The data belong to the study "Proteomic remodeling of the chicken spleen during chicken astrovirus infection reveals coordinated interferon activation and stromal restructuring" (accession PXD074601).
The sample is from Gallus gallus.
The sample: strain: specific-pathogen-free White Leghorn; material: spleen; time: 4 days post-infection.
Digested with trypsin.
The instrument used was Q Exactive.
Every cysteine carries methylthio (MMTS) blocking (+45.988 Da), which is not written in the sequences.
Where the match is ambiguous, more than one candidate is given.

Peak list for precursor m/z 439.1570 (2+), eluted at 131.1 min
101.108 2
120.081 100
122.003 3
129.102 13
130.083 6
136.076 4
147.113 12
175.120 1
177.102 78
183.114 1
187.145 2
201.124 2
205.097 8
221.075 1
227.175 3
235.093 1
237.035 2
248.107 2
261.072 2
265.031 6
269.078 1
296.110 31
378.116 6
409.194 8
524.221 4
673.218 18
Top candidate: GFCDICK
Probability: 0.99
Modified residues: only the fixed ones
Molecular formula: C35H56N8O10S4
Calculated monoisotopic mass: 876.3002 Da
Precursor mass error: -0.9 ppm
Share of listed intensity explained: 91%
Bonds covered: 5 of 6
Organism: Gallus gallus
Order taken from the database: G1-F2
Fragment ions:
101.108	imm. K
120.081	imm. F
129.102	y1-18
147.113	y1
177.102	a2
205.097	b2
237.035	int. CD-28
265.031	int. CD
296.110	y2
378.116	int. CDI
409.194	y3
524.221	y4
673.218	y5